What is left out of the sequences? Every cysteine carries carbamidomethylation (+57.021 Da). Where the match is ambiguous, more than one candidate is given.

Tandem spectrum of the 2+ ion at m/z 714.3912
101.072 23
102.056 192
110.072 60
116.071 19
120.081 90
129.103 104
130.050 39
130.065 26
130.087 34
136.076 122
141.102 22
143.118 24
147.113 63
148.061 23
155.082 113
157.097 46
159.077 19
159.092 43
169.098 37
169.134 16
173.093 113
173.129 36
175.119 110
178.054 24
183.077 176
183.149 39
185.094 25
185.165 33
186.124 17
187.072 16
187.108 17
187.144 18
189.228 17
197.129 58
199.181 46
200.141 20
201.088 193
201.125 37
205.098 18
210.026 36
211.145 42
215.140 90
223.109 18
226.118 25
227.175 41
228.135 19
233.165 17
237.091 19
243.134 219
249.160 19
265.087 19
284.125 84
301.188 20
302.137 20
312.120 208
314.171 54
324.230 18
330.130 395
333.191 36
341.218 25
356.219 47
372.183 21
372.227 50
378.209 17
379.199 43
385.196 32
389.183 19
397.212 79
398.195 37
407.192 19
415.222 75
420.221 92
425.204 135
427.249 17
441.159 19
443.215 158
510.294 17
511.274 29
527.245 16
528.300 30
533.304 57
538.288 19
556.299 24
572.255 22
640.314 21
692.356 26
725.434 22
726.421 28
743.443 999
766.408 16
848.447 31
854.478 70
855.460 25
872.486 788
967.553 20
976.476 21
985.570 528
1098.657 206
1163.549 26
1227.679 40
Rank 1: EAELIEPLLSSAR
Confidence in the match: 99%
Elemental formula: C62H106N16O22; Share of listed intensity explained: 73%; Bond coverage: 9 of 12; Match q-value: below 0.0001; Species: Gibberella zeae; Measured neutral mass: 1426.768 Da; Residues the ladder does not order: E1-A2, P7-L8, S11-A12
Peak labels: 102.056 (a1) | 159.077 (internal SA) | 173.093 (a2) | 173.129 (internal LS-CO) | 175.119 (y1) | 183.077 (b2-H2O) | 183.149 (internal PL-CO) | 199.181 (internal LI-CO) | 201.088 (b2) | 201.125 (internal LS) | 211.145 (internal PL) | 215.140 (internal EL-CO) | 227.175 (internal LI) | 243.134 (internal EL) | 302.137 (a3) | 312.120 (b3-H2O) | 314.171 (internal AEL) | 324.230 (internal PLL) | 330.130 (b3) | 333.191 (y3) | 356.219 (internal ELI) | 372.227 (y7(2+)) | 415.222 (a4) | 420.221 (y4) | 425.204 (b4-H2O) | 443.215 (b4) | 528.300 (a5) | 533.304 (y5) | 538.288 (b5-H2O) | 556.299 (b5) | 725.434 (y7-H2O) | 726.421 (y7-NH3) | 743.443 (y7) | 854.478 (y8-H2O) | 855.460 (y8-NH3) | 872.486 (y8) | 967.553 (y9-H2O) | 985.570 (y9) | 1098.657 (y10)

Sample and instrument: The sample was prepared from Fusarium graminearum. Recorded for this sample: extract: stress granule-enriched fraction. Digestion: trypsin. The spectra were recorded on Q Exactive.